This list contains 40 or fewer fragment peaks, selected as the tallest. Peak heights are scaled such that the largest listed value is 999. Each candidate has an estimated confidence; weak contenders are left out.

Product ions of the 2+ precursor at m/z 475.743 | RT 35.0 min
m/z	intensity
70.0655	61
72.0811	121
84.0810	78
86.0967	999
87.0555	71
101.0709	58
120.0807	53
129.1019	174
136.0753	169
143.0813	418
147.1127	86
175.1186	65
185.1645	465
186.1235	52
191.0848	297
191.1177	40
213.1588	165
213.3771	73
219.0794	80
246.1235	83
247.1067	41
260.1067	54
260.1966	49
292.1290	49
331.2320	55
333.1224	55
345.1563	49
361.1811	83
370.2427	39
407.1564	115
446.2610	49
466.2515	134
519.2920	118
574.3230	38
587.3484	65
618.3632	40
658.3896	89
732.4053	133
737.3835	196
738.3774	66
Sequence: SMNVMQIK, 0.99
Mods: none
Molecular formula: C39H71N11O12S2
Matched intensity: 48%
Cleavages seen: 5 of 7
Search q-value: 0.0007
Measured neutral mass: 949.471 Da
Order not shown by the fragments: S1-M2, M5-Q6
Annotation: immonium V 72.0811, immonium K-17 84.0810, immonium L/I 86.0967, immonium N 87.0555, immonium Q 101.0709, y1-18 129.1019, y1 147.1127, a2 191.0848, b2 219.0794, y2 260.1966, b3 333.1224, internal MNV 345.1563, y3-18 370.2427, y4 519.2920, y5 618.3632, y6 732.4053
Likely co-fragmented peptide: IVYQDLAK, 2+, precursor 475.27. Ions: b2 213.1588, y3 331.2320, y4 446.2610, y5 574.3230, y6 737.3835

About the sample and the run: This one is from Maribacter sp. MAR_2009_72. The sample: strain: MAR_2009_72 (DSM 29384); material: cells; medium: HaHa_100V with 0.3 g/L casamino acids; treatment: galactose; dose: 2 g/L; time: harvest at OD600 0.25. The proteins underwent trypsin digestion. Acquired on Q Exactive HF with HCD.